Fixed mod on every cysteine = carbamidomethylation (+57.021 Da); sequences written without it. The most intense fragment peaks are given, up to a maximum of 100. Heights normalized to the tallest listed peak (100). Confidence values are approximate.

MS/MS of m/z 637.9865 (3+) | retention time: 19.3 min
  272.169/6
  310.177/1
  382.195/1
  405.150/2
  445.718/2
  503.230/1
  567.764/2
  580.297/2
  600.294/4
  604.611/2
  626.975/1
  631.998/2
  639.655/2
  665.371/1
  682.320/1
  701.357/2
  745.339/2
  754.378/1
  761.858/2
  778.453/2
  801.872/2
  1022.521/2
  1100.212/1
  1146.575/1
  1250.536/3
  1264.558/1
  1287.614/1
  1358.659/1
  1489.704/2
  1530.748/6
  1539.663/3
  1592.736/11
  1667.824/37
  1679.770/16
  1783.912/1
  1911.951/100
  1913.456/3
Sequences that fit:
1. LMHENKHDELNQLYK (confidence 0.99)
PTMs: none; Calculated mass: 1910.9309 Da; Precursor mass error: +3.5 ppm; Explained intensity: 73%; Backbone bonds with an ion: 11 of 14; Order not shown by the fragments: N5-K6, N11-Q12, Y14-K15
Peak assignments:
| m/z | ion |
|---|---|
| 310.18 | y2 |
| 382.20 | b3 |
| 445.72 | b7²⁺ |
| 503.23 | b8²⁺ |
| 567.76 | b9²⁺ |
| 580.30 | y9²⁺ |
| 600.29 | y14³⁺ |
| 665.37 | y5 |
| 701.36 | y11²⁺ |
| 745.34 | b12²⁺ |
| 778.45 | y6 |
| 1022.52 | y8 |
| 1489.70 | b12 |
| 1530.75 | y12 |
| 1667.82 | y13 |
| 1911.95 | precursor |

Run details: This sample is of Flavobacterium johnsoniae origin. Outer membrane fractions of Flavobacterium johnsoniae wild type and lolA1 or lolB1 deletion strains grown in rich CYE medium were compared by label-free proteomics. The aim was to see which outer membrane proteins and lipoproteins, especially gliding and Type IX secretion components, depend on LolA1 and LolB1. Membranes pelleted by ultracentrifugation, inner membrane solubilized with N-lauroylsarcosine; FASP trypsin digestion; nanoElute2 60 min gradient, C18 25 cm column; timsTOF Pro PASEF; PEAKS label-free quantification. Digestion protease: trypsin. The instrument used was timsTOF Pro.